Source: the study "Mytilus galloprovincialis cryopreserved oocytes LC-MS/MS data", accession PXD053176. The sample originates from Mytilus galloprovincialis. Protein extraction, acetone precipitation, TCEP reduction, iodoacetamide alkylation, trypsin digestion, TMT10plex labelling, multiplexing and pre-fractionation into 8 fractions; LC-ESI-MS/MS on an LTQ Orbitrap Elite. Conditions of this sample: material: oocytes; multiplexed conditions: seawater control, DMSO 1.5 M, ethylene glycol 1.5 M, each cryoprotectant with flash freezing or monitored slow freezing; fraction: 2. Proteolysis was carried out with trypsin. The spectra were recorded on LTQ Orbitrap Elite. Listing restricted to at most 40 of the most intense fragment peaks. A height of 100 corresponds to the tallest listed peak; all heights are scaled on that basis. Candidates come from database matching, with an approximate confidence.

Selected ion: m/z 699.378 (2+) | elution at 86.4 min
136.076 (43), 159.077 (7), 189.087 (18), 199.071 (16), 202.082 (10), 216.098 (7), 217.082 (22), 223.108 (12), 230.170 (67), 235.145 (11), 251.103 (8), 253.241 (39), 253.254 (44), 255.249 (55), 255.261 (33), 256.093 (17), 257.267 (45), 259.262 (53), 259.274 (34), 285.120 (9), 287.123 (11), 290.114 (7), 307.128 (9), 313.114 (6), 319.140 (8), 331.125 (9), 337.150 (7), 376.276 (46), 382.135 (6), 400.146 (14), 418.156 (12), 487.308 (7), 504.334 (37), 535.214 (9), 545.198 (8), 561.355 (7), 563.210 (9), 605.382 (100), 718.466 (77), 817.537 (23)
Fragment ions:
- 136.076: immonium Y
- 159.077: int(TG)
- 189.087: a2
- 199.071: b2-H2O
- 202.082: int(GGS)
- 216.098: int(TGG)
- 217.082: b2
- 223.108: int(SY-CO)
- 230.170: intact tag
- 251.103: int(SY)
- 256.093: b3-H2O
- 313.114: b4-H2O
- 331.125: b4
- 376.276: y1
- 400.146: b5-H2O
- 418.156: b5
- 487.308: y2-NH3
- 504.334: y2
- 563.210: b6-H2O
- 605.382: y3
- 718.466: y4
- 817.537: y5
Hits: {"DTGGSYVITQK(+229.16)": "99%"}
Theoretical neutral mass: 1396.7401 Da
Share of listed intensity explained: 59%
Cleavages seen: 8 of 10
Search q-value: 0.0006
Observed mass: 1396.741 Da